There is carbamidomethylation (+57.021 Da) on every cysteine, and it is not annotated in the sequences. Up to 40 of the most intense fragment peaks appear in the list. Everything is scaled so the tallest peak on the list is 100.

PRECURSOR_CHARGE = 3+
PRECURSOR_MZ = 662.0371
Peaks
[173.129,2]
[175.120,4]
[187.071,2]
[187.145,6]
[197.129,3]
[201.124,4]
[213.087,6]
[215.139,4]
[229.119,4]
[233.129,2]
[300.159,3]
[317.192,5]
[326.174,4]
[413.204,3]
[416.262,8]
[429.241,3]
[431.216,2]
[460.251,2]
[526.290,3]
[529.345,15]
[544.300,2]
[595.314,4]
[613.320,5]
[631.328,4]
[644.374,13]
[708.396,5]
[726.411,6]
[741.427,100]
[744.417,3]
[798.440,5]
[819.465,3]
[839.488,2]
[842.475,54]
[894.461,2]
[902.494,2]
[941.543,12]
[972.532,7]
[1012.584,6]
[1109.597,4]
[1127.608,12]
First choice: LTESLSLIDAVTPDIVAAR
Confidence: very high
Calculated mass: 1983.0888 Da | Intensity explained: 91%
Assigned peaks: internal-SL-CO 173.13; y1 175.12; internal-DA 187.07; a2 187.15; b2-H2O 197.13; internal-SL 201.12; internal-PD 213.09; b2 215.14; internal-ID 229.12; internal-IDA 300.16; y3 317.19; b3-H2O 326.17; b4-H2O 413.20; y4 416.26; b4 431.22; b5-H2O 526.29; y5 529.35; b5 544.30; b6-H2O 613.32; b6 631.33; y6 644.37; b7-H2O 726.41; y7 741.43; b7 744.42; b8-H2O 839.49; y8 842.48; y9 941.54; b9 972.53; y10 1012.58; y11-H2O 1109.60; y11 1127.61

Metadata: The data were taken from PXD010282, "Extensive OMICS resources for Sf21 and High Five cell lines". The study's record names Spodoptera frugiperda and Trichoplusia ni. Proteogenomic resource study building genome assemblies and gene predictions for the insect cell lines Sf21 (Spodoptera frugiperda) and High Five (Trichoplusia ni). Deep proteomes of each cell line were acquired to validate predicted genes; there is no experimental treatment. The sample: strain: High Five; material: cells; extract: tryptic peptides, high pH reversed-phase prefractionated; method: MaxQuant Andromeda peak list, HCD FTMS. Cleavage enzyme: trypsin. Processing: isotope clusters collapsed and converted to charge 1; other peaks left as measured.